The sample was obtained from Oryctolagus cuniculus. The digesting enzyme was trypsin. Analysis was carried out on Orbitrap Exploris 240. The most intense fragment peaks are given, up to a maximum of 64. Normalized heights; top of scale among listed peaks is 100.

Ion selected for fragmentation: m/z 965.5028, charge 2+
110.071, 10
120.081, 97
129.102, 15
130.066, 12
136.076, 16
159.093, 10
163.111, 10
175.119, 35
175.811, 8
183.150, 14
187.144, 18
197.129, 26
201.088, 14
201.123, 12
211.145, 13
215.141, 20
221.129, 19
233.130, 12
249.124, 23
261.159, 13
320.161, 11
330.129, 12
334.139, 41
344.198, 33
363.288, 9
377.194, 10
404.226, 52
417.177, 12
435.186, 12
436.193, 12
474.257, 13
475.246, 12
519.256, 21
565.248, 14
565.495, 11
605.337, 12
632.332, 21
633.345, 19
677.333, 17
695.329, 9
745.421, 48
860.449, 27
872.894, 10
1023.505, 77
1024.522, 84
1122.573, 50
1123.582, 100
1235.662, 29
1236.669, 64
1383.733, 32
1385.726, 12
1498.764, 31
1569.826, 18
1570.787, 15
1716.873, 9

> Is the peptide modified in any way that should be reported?
No.

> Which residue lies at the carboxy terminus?
The residue is arginine (R).

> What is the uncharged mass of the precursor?
1928.991 Da; that is (m/z − 1.00728) times 2.

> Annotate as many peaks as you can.
175.119	y1 +R
404.226	y3 +QT
519.256	y4 +D
632.332	y5 +L
745.421	y6 +I
860.449	y7 +D
1023.505	y8 +Y
1122.573	y9 +V
1235.662	y10 +L
215.141	b2 +IT
695.329	b6
197.129	b2-H2O
344.198	b3-H2O
677.333	b6-H2O
187.144	a2
221.129	internal-TF-CO
249.124	internal-TF
261.159	internal-FL
320.161	internal-TFA
334.139	internal-FAD
435.186	internal-TFAD
120.081	imm. F
136.076	imm. Y

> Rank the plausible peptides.
* ITFADFLVYDILDQTR, probability 99%

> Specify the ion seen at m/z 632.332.
The peak at m/z 632.332 is assigned to y5, which represents the last 5 residues (LDQTR), charge 1+.

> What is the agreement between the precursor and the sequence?
Referenced to the computed m/z of 965.5015, the error is +1.4 ppm.

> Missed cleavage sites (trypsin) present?
No, none.

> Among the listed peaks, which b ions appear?
b2 and b6.